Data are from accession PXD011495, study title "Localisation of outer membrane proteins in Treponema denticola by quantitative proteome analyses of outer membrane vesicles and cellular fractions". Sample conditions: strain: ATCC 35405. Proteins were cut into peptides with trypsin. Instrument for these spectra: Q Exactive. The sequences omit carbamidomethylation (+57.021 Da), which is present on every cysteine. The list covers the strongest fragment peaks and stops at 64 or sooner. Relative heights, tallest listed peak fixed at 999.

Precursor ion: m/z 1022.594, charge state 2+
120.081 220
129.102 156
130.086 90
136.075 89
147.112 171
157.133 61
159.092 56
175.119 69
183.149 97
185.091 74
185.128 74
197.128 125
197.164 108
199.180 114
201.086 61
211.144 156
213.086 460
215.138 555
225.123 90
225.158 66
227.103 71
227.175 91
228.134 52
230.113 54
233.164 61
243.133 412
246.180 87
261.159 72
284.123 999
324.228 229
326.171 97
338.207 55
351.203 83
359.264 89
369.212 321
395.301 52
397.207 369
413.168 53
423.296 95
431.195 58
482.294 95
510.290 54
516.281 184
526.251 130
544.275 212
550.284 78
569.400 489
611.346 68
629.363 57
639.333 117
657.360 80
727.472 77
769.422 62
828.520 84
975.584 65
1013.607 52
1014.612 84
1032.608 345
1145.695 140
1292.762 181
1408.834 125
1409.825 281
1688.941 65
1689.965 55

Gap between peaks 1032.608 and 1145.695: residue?
The observed gap, 113.087, agrees with the residue mass of leucine or isoleucine (L/I), 113.084.

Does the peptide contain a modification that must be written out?
No, nothing to report.

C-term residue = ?
It is lysine (K).

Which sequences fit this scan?
1. EILPDAIFIGFTGTPLLVK: very strong

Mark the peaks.
imm(F) = 120.081; y1-H2O = 129.102; y1-NH3 = 130.086; y1 = 147.112; a2 = 215.138; b2-H2O = 225.123; b2 = 243.133; y2 = 246.180; internal PDA = 284.123; internal ILP = 324.228; internal LPD = 326.171; b3-H2O = 338.207; y3 = 359.264; internal GTPL = 369.212; internal LPDA = 397.207; internal PLLV = 423.296; internal PDAIF = 544.275; b5-H2O = 550.284; y5 = 569.400; b6 = 639.333; internal PDAIFI = 657.360; y7 = 727.472; y8 = 828.520; y9 = 975.584; y10 = 1032.608; y11 = 1145.695; y12 = 1292.762

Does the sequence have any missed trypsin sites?
Zero missed sites.

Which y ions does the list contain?
y1, y2, y3, y5, y7, y8, y9, y10, y11 and y12.